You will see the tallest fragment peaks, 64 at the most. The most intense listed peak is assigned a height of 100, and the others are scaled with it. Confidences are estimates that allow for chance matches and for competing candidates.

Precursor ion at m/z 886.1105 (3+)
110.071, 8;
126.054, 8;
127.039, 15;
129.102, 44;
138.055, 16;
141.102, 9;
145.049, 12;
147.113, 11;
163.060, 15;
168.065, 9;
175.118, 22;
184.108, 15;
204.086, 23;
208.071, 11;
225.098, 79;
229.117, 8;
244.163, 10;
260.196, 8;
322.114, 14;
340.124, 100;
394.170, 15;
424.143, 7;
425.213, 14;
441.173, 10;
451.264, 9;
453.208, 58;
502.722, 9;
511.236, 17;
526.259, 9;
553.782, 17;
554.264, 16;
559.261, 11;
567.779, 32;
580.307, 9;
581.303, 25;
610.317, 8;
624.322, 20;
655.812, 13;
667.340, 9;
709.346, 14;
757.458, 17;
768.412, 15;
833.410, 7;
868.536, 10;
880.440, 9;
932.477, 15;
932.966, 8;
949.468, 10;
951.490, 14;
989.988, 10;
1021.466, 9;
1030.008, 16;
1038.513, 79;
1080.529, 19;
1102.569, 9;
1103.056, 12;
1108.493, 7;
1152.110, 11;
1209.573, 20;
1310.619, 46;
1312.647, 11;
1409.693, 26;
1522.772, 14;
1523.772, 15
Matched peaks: 175.118 -> y1 +R, 451.264 -> y3 +YI, 580.307 -> y4 +E, 709.346 -> y5 +E, 951.490 -> y7 +NK, 1080.529 -> y8 +E, 1209.573 -> y9 +E, 1310.619 -> y10 +T, 655.812 -> y10^2+, 1409.693 -> y11 +V, 1522.772 -> y12 +L, 932.477 -> y16^2+, 989.988 -> y17^2+ +N(deam), 1038.513 -> y18^2+ +P, 1102.569 -> y19^2+ +K, 225.098 -> b2 +SH, 340.124 -> b3 +D, 453.208 -> b4 +L, 581.303 -> b5 +K, 1021.466 -> b10, 511.236 -> b10^2+, 567.779 -> b11^2+ +I, 624.322 -> b12^2+ +L, 322.114 -> b3-H2O, 502.722 -> b10-NH3^2+, 559.261 -> b11-NH3^2+, 1030.008 -> b19-H2O^2+, 425.213 -> a4, 880.440 -> prec-NH3^3+, 229.117 -> DL internal, 441.173 -> PN(deam)GGN internal, 110.071 -> immonium H, 1523.772 -> y12 13C
Proposed peptide: SHDLKPN(deam)GGNILVTEENKEEYIR (prob. 60%); SHDLKPNGGN(deam)ILVTEENKEEYIR (prob. 35%)
The doubt is over which residue is modified.
Protein: E3 ubiquitin-protein ligase Itchy homolog (ITCH, Q96J02)
Location: 717-739
Taxon: Homo sapiens
Precursor neutral mass: 2655.310 Da

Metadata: The sample was taken from Homo sapiens. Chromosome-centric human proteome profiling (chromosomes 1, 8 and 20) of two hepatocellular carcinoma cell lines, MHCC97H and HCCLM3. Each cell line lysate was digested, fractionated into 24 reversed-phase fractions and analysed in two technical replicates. Sample conditions: run type: fraction series; strain: MHCC97H; material: cells; health: hepatocellular carcinoma; method: Q Exactive, data-dependent LC-MS/MS. Fragmentation by HCD.